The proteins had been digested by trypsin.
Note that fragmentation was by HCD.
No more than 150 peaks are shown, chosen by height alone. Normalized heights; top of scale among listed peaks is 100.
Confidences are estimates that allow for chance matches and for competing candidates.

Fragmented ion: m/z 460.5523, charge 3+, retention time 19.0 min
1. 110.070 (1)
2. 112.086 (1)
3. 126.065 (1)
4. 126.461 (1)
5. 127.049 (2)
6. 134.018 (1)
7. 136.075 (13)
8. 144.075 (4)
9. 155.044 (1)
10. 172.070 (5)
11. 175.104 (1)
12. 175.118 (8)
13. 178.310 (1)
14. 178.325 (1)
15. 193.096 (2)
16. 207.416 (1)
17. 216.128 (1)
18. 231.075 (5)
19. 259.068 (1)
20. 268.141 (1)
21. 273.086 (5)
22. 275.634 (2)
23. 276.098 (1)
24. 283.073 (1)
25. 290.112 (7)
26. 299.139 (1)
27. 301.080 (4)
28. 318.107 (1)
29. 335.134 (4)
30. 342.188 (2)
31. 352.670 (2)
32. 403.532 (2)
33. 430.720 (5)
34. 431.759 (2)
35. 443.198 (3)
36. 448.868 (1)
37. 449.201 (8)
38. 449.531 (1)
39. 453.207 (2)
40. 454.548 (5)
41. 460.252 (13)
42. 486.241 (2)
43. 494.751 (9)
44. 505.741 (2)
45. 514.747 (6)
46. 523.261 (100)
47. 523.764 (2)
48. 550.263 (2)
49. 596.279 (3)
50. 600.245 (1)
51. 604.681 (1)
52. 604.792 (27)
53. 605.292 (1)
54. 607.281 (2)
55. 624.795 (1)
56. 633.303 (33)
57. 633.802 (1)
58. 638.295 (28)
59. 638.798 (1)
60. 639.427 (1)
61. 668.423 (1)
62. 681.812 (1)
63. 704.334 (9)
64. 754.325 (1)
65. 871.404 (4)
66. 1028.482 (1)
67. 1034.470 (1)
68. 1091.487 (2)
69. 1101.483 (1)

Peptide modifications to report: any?
No, none.

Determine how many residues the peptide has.
It has 12 residues.

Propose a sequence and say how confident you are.
NGYGQRPGPYDR
Conf.: 0.99

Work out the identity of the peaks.
Imm-R-NH3 (112.09), Imm-Y (136.08), a2+ (144.08), b2-NH3+ (155.04), b2+ (172.07), y1+ (175.12), y4++ (275.63), b3-NH3+ (318.11), b3+ (335.13), int. GQR (342.19), y6++ (352.67), y10+++ (403.53), y7++ (430.72), y3+ (453.21), precursor-H2O+++ (454.55), y8-NH3++ (486.24), y8++ (494.75), y9-NH3++ (514.75), y9++ (523.26), y9++ isotope (523.76), y4+ (550.26), y10-NH3++ (596.28), y10++ (604.79), y10++ isotope (605.29), y5+ (607.28), y11-NH3++ (624.80), y11++ (633.30), y11++ isotope (633.80), y6+ (704.33), y9-NH3+ (1028.48)